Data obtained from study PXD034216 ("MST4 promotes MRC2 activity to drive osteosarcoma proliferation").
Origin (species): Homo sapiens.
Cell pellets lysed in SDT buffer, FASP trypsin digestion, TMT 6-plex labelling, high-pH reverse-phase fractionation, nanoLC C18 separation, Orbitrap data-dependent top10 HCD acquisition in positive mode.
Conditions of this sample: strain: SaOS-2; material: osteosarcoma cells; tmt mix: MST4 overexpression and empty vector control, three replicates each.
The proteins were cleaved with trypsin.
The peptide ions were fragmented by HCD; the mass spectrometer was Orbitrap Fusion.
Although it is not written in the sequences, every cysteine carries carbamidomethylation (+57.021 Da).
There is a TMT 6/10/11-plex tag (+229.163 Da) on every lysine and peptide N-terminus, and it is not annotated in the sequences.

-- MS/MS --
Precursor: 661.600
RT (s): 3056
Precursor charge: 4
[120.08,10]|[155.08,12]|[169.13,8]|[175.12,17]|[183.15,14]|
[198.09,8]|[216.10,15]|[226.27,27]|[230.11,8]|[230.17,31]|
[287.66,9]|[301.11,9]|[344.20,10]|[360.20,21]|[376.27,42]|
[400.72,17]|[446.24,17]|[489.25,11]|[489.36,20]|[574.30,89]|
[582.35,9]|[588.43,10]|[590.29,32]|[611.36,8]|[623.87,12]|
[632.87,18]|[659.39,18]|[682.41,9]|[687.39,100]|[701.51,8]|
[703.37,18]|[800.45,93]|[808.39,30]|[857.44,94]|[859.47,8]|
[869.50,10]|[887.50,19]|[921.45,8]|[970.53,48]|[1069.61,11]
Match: SEQLLSTQGDASQVIGPLTEGQR - 0.99
Modified residues: only the fixed ones | Chemical formula: C108[13C]4H188N31[15N]O41 | Monoisotopic mass: 2642.3714 Da | Bonds covered: 13 of 22 | Species: Homo sapiens
Peak identities:
m/z 155.08: internal GP
m/z 175.12: y1
m/z 198.09: internal SQ-18
m/z 216.10: internal SQ
m/z 230.11: internal TQ
m/z 230.17: whole tag
m/z 301.11: internal QGD
m/z 360.20: y3
m/z 400.72: y7^2+
m/z 446.24: b2
m/z 489.25: y4
m/z 574.30: b3
m/z 590.29: y5
m/z 659.39: a4
m/z 687.39: b4
m/z 703.37: y6
m/z 857.44: y8
m/z 887.50: b6
m/z 970.53: y9
m/z 1069.61: y10